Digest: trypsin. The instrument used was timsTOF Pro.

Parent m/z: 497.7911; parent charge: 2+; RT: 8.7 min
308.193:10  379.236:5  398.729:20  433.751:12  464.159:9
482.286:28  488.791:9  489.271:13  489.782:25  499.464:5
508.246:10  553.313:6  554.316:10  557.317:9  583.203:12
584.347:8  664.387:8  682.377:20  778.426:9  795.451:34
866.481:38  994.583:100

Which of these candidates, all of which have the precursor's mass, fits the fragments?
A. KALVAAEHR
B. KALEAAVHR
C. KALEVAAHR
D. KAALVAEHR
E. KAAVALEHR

Choose B, KALEAAVHR.

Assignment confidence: confident, 99%
Fragment assignments: 482.286 [y4], 553.313 [y5], 795.451 [y7], 866.481 [y8], 433.751 [y8^2], 584.347 [b6], 778.426 [y7-NH3], 488.791 [p-H2O^2], 489.271 [p-NH3^2], 994.583 [p]